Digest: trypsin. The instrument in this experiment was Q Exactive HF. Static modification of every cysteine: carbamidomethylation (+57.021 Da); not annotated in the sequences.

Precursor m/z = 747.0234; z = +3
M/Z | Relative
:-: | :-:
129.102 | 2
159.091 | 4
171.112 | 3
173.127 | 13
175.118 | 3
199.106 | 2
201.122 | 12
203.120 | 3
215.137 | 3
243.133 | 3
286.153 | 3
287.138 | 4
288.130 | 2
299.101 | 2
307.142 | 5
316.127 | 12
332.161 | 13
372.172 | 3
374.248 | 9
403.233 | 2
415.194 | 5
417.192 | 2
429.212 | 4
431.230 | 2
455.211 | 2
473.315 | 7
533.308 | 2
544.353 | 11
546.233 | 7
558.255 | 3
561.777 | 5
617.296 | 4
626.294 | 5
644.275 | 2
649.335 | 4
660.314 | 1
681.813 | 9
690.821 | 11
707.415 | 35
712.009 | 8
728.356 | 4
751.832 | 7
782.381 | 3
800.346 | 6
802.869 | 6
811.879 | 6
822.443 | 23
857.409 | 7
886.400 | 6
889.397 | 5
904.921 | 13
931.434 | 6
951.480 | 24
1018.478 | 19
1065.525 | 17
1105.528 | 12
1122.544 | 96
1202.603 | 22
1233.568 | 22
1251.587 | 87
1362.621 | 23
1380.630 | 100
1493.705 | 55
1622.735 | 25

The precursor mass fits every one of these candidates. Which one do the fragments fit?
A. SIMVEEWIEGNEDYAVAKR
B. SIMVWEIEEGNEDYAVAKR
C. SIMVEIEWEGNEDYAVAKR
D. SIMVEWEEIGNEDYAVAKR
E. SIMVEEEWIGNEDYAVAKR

The peptide is SIMVWEIEEGNEDYAVAKR (B).

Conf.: 0.99
Marked peaks:
immonium W	159.091
internal AV	171.112
a2	173.127
y1	175.118
b2	201.122
internal EI-CO	215.137
internal EI	243.133
internal VW	286.153
internal WE-CO	288.130
internal WE	316.127
b3	332.161
internal EIE	372.172
y3	374.248
a4	403.233
internal VWE	415.194
internal MVW	417.192
internal WEI	429.212
b4	431.230
y4	473.315
y5	544.353
internal MVWE	546.233
internal WEIE	558.255
y10²⁺	561.777
y11-H2O²⁺	617.296
y11²⁺	626.294
y12-H2O²⁺	681.813
y12²⁺	690.821
y6	707.415
y14-H2O²⁺	802.869
y14²⁺	811.879
y7	822.443
y15²⁺	904.921
y8	951.480
y9	1065.525
y10-NH3	1105.528
y10	1122.544
y11-H2O	1233.568
y11	1251.587
y12-H2O	1362.621
y12	1380.630
y13	1493.705